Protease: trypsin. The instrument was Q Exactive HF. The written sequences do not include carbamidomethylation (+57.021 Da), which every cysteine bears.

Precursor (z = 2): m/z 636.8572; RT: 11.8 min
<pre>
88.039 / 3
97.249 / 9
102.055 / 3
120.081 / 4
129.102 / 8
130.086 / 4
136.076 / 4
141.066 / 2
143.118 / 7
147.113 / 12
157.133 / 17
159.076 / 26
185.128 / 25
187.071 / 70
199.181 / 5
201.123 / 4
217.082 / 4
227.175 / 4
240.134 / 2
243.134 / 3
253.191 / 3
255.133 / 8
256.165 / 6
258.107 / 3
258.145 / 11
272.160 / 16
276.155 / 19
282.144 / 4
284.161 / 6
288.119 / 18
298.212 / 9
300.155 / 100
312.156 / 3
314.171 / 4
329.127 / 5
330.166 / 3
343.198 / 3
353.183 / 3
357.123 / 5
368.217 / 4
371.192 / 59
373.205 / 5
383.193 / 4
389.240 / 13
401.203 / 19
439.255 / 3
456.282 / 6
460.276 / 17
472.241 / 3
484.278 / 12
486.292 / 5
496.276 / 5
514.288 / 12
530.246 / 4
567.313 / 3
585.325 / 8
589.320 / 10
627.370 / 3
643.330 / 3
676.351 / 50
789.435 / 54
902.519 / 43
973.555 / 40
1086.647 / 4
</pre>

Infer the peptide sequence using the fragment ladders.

A precursor at m/z 636.8572 with charge 2+ means a neutral mass of 1271.700 Da.

y ladder, read from the C-terminal end, beginning with water plus a proton (19.018):
y1 147.113: +128.095 = K
y2 276.155: +129.042 = E
y3 389.240: +113.085 = L/I
y4 460.276: +71.036 = A
y5 589.320: +129.044 = E
y6 676.351: +87.031 = S
y7 789.435: +113.084 = L/I
y8 902.519: +113.084 = L/I
y9 973.555: +71.036 = A
y10 1086.647: +113.092 = L/I
Taking the last y ion from MH+ leaves 186.06 = a gap that could be W, or A + D, or E + G

b series, reading in from the N-terminus, initial value a proton (1.007):
b 187.071: +186.064 = a gap that could be W, or A + D, or E + G
b 300.155: +113.084 = L/I
b 371.192: +71.037 = A
b 484.278: +113.086 = L/I

Putting the steps together: [gap 186.064]LALLSEALEK. This is not a full sequence. Each L may be isoleucine.

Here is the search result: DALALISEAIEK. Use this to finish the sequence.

Gap 186.064 -> DA (186.064)
Its calculated mass is 1271.697 Da, and the precursor gives 1271.700.

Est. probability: 0.99
Annotation: a1 at 88.039; imm E at 102.055; y1-H2O at 129.102; y1-NH3 at 130.086; y1 at 147.113; AL-CO internal at 157.133; a2 at 159.076; AL internal at 185.128; b2 at 187.071; LI-CO internal at 199.181; IS internal at 201.123; SE internal at 217.082; LI internal at 227.175; IE internal at 243.134; ALA internal at 256.165; y2-H2O at 258.145; a3 at 272.160; y2 at 276.155; b3-H2O at 282.144; SEA internal at 288.119; LAL internal at 298.212; b3 at 300.155; EAI internal at 314.171; y6-NH3^2 at 330.166; a4 at 343.198; b4-H2O at 353.183; b4 at 371.192; y3 at 389.240; ISEA internal at 401.203; a5 at 456.282; y4 at 460.276; b5 at 484.278; y5 at 589.320; y6 at 676.351; y7 at 789.435; y8 at 902.519; y9 at 973.555; y10 at 1086.647